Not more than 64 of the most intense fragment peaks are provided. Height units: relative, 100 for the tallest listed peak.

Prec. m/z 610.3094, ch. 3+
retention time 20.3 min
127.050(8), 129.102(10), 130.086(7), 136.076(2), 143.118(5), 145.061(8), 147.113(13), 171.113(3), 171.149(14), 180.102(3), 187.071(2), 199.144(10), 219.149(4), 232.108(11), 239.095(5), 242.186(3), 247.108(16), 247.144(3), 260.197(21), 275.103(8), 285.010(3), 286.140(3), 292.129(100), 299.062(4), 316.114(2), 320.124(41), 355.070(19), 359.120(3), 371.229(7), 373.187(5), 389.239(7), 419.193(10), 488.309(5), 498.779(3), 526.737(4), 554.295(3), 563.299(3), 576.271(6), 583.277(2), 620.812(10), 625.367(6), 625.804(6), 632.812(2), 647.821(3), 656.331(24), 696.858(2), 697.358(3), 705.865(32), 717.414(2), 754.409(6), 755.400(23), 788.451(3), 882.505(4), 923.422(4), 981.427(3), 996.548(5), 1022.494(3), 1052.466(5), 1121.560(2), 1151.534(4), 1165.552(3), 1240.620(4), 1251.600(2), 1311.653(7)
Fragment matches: [(129.102, "y1-18"), (130.086, "y1-17"), (143.118, "int VA-28"), (145.061, "a1"), (147.113, "y1"), (171.113, "int VA"), (171.149, "int VV-28"), (187.071, "int AD"), (199.144, "int VV"), (219.149, "int FV-28"), (242.186, "y2-18"), (247.144, "int FV"), (260.197, "y2"), (286.140, "int VAD"), (292.129, "a2"), (316.114, "int ADE"), (320.124, "b2"), (359.120, "int DEN"), (371.229, "y3-18"), (389.239, "y3"), (419.193, "b3"), (488.309, "y4"), (498.779, "y8^2"), (554.295, "y9-18^2"), (563.299, "y9^2"), (620.812, "y10^2"), (625.367, "y5"), (647.821, "y11-17^2"), (656.331, "y11^2"), (696.858, "y12-18^2"), (697.358, "y12-17^2"), (705.865, "y12^2"), (754.409, "y6"), (755.400, "y13^2"), (882.505, "y7"), (996.548, "y8"), (1240.620, "y10"), (1311.653, "y11")]
Candidates:
1. (cam)-DFVVADENKEHVEIK (prob. 0.65)
2. D(cam)FVVADENKEHVEIK (prob. 0.05)
3. none of these (prob. 0.30)
Same sequence; the site is what is uncertain.

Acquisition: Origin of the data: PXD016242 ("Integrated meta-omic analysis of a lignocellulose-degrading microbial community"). Recorded for this sample: organism: SEM1b microbial consortium (Ruminiclostridium thermocellum, Coprothermobacter proteolyticus, Methanothermobacter thermautotrophicus and others); material: cells from culture; medium: spruce cellulose medium; time: 38 h. Protease for the digest: trypsin. Precursors were fragmented using HCD; instrument: Q Exactive.